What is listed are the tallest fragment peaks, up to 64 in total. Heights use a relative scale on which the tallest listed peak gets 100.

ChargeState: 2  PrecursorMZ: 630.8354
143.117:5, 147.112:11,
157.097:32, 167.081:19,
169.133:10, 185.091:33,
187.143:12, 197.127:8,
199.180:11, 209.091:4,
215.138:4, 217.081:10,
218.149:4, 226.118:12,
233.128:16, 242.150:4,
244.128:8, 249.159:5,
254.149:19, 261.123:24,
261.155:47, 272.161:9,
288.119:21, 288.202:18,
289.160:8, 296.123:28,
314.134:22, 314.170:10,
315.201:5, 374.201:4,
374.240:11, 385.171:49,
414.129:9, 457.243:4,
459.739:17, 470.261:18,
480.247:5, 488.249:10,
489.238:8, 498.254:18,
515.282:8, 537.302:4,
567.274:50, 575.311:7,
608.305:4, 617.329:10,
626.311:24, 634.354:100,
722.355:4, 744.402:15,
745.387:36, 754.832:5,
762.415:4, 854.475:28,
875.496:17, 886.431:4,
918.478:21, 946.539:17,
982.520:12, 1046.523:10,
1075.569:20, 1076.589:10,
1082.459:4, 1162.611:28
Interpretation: LTGAPVM(ox)ATDLR (prob. 0.90)
Modifications: oxidation on M7
Calculated mass: 1259.6544 Da
Precursor mass error: +1.5 ppm
Share of listed intensity explained: 16%
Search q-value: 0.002
Protein's organism: Bdellovibrio bacteriovorus
Stretches of unproven order: L1-T2, P5-V6, A8-D10, L11-R12
Peaks accounted for: y8-CH4SO+ at 854.475 | y8+ at 918.478 | b3-H2O+ at 254.149 | y2+ at 288.202 | y8++ at 459.739 | a2+ at 187.143 | y10+ at 1046.523 | b3+ at 272.161 | b2-H2O+ at 197.127 | y5+ at 575.311 | b2+ at 215.138 | y6+ at 722.355
Another precursor seems to contribute: PSEALQPYINK (2+, m/z 630.34): y1+ at 147.112 | b2+ at 185.091 | y2+ at 261.155 | b3+ at 314.134 | y3+ at 374.240 | b4+ at 385.171 | b5+ at 498.254 | y4+ at 537.302 | b6+ at 626.311 | y5+ at 634.354 | y6+ at 762.415 | y7+ at 875.496 | b8+ at 886.431 | y8+ at 946.539 | y9+ at 1075.569 | y10+ at 1162.611

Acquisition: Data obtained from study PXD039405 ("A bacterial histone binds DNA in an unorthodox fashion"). Sample conditions: organism: Bdellovibrio bacteriovorus; material: cells; extract: whole cell extract; method: Q Exactive, HCD, 120 min gradient. The enzyme used for digestion was trypsin. The technique used to fragment the peptides was HCD.